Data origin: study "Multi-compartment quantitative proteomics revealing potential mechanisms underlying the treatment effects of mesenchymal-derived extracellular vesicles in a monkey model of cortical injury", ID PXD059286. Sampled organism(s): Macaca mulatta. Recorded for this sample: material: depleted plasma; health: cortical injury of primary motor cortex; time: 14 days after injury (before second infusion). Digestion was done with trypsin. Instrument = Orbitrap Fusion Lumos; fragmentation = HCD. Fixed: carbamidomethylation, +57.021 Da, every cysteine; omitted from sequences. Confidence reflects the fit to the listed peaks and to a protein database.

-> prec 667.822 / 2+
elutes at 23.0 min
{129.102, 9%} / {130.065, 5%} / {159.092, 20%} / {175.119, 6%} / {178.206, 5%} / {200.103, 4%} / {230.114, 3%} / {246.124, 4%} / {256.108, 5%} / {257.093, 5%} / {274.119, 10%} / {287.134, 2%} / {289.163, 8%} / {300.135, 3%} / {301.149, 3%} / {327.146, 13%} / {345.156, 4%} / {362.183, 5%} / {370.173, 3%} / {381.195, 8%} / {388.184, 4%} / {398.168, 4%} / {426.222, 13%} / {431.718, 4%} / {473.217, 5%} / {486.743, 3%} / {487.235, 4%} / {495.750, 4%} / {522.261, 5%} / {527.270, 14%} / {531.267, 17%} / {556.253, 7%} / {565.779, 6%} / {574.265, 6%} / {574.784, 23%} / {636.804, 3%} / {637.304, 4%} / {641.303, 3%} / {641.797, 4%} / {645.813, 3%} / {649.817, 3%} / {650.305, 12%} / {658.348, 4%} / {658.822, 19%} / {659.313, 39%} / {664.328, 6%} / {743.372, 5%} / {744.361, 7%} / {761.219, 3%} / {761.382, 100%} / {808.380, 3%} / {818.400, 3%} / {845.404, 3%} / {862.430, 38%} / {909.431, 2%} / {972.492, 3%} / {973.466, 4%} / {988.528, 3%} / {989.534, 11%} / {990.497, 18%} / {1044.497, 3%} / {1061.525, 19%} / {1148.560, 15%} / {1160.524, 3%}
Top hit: WSAQTPHTHNR
Confidence: almost certain, 99%
PTMs: none; Formula: C57H83N21O17; Matched intensity: 83%; Cleavages seen: 10 of 10; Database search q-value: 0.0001; Species: Macaca mulatta; Neutral mass: 1333.629 Da; Order taken from the database: none
Ions assigned: 159.09 immonium W | 175.12 y1 | 200.10 AQ internal | 230.11 QT internal | 246.12 a2 | 256.11 b2-H2O | 274.12 b2 | 287.13 SAQ internal | 289.16 y2 | 301.15 AQT internal | 327.15 b3-H2O | 345.16 b3 | 381.20 y6++ | 388.18 SAQT internal | 426.22 y3 | 431.72 y7++ | 473.22 b4 | 486.74 y8-H2O++ | 487.24 y8-NH3++ | 495.75 y8++ | 522.26 y9-H2O++ | 527.27 y4 | 531.27 y9++ | 556.25 b5-H2O | 565.78 y10-H2O++ | 574.27 b5 | 574.78 y10++ | 658.82 parent-H2O++ | 659.31 parent-NH3++ | 664.33 y5 | 743.37 y6-H2O | 744.36 y6-NH3 | 761.38 y6 | 808.38 b7 | 845.40 y7-NH3 | 862.43 y7 | 909.43 b8 | 973.47 y8-NH3 | 990.50 y8 | 1044.50 y9-NH3 | 1061.53 y9 | 1148.56 y10 | 1160.52 b10